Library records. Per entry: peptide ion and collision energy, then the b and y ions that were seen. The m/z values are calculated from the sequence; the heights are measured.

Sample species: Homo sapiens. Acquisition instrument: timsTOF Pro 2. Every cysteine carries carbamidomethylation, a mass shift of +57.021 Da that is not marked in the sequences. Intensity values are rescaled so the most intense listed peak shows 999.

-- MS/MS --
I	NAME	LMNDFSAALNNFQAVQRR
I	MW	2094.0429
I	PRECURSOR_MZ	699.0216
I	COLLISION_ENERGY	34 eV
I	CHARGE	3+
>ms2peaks
359.175 = 284 "b3"
459.279 = 123 "y3"
474.202 = 148 "b4"
509.781 = 567 "y8++"
566.802 = 493 "y9++"
621.270 = 271 "b5"
658.863 = 444 "y11++"
694.381 = 506 "y12++"
737.897 = 444 "y13++"
757.443 = 999 "y6"
811.432 = 592 "y14++"
868.945 = 900 "y15++"
925.966 = 370 "y16++"
991.487 = 567 "y17++"
1132.597 = 345 "y9"
1245.681 = 469 "y10"
1387.755 = 148 "y12"

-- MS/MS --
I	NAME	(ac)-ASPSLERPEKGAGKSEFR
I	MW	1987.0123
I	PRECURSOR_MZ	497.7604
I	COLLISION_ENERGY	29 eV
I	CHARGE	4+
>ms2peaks
322.187 = 330 "y2"
397.711 = 799 "y7++"
426.222 = 348 "y8++"
451.230 = 504 "y3"
490.270 = 174 "y9++"
538.262 = 938 "y4"
554.791 = 209 "y10++"
597.809 = 313 "b11++"
603.317 = 478 "y11++"
633.328 = 217 "b12++"
666.357 = 191 "y5"
681.368 = 235 "y12++"
723.378 = 487 "y6"
725.886 = 556 "b14++"
745.889 = 235 "y13++"
769.402 = 495 "b15++"
783.400 = 96 "b7"
794.416 = 104 "y7"
802.431 = 87 "y14++"
845.947 = 999 "y15++"
851.437 = 209 "y8"
880.452 = 174 "b8"
979.532 = 209 "y9"
1205.627 = 96 "y11"

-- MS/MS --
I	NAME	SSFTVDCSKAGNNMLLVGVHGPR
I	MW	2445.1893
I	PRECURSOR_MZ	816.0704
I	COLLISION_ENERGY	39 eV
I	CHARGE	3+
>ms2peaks
272.172 = 374 "y2"
311.675 = 208 "y6++"
329.193 = 999 "y3"
361.209 = 223 "y7++"
417.751 = 474 "y8++"
423.187 = 194 "b4"
466.252 = 323 "y4"
522.256 = 72 "b5"
539.813 = 280 "y10++"
565.320 = 295 "y5"
622.342 = 367 "y6"
627.775 = 158 "b12++"
637.283 = 352 "b6"
682.367 = 187 "y13++"
684.796 = 554 "b13++"
717.885 = 201 "y14++"
721.410 = 518 "y7"
750.316 = 72 "b14++"
781.933 = 158 "y15++"
797.313 = 144 "b7"
825.449 = 79 "y16++"
834.494 = 86 "y8"
884.345 = 180 "b8"
905.464 = 244 "y17++"
941.445 = 208 "b18++"
947.578 = 86 "y9"
962.978 = 532 "y18++"
1012.440 = 194 "b9"
1012.512 = 201 "y19++"
1063.036 = 165 "y20++"
1078.619 = 431 "y10"
1083.478 = 72 "b10"
1192.662 = 288 "y11"
1254.542 = 158 "b12"
1368.585 = 151 "b13"
1499.625 = 101 "b14"

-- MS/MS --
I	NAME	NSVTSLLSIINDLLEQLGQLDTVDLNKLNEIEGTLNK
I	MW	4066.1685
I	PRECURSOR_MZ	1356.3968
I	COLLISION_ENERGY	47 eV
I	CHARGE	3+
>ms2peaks
301.151 = 500 "b3"
402.198 = 255 "b4"
629.854 = 404 "y11++"
686.875 = 659 "y12++"
715.398 = 234 "b7"
743.417 = 999 "y13++"
774.436 = 213 "y7"
802.430 = 138 "b8"
900.989 = 361 "y16++"
915.515 = 446 "b9"
1028.599 = 117 "b10"
1107.584 = 223 "y20++"
1483.837 = 244 "b14"
1676.896 = 244 "y30++"

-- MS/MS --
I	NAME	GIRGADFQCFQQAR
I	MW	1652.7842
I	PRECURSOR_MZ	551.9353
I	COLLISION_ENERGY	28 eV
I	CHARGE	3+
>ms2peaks
359.188 = 263 "b7++"
374.215 = 284 "y3"
502.273 = 999 "y4"
570.299 = 494 "b6"
649.342 = 778 "y5"
717.368 = 725 "b7"
809.372 = 589 "y6"
845.426 = 547 "b8"
1152.526 = 116 "b10"
1199.526 = 105 "y9"

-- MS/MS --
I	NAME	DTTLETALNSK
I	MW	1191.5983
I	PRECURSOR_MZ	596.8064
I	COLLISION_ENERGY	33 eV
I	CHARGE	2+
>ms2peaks
348.188 = 999 "y3"
461.272 = 252 "y4"
532.309 = 841 "y5"
633.357 = 620 "y6"
762.399 = 400 "y7"
875.483 = 410 "y8"
959.468 = 137 "b9"
976.531 = 536 "y9"

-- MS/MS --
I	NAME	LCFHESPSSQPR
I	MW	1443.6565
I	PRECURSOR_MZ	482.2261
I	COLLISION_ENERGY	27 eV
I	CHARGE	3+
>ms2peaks
272.172 = 364 "y2"
336.177 = 646 "y6++"
400.230 = 141 "y3"
487.262 = 447 "y4"
512.744 = 306 "y9++"
558.249 = 999 "b4"
574.294 = 270 "y5"
586.278 = 540 "y10++"
666.294 = 341 "y11++"
671.347 = 423 "y6"
687.292 = 729 "b5"
758.379 = 317 "y7"
774.324 = 306 "b6"
887.422 = 329 "y8"

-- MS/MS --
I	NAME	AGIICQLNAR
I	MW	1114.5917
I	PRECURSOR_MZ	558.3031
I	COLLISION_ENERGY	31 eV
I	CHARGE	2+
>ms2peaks
242.150 = 301 "b3"
246.156 = 329 "y2"
355.234 = 602 "b4"
360.199 = 370 "y3"
473.283 = 807 "y4"
601.342 = 766 "y5"
643.323 = 329 "b6"
756.407 = 534 "b7"
761.372 = 999 "y6"
874.456 = 890 "y7"

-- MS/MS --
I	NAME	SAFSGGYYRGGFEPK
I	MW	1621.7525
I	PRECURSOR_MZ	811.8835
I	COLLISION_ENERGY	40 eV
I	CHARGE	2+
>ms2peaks
244.166 = 911 "y2"
306.145 = 485 "b3"
450.198 = 176 "b5"
507.220 = 426 "b6"
634.320 = 823 "y6"
989.448 = 764 "b9"
1103.490 = 294 "b11"
1116.547 = 999 "y9"
1173.569 = 191 "y10"
1230.590 = 338 "y11"
1250.559 = 808 "b12"
1317.622 = 426 "y12"
1379.601 = 411 "b13"
1464.691 = 176 "y13"
1476.654 = 558 "b14"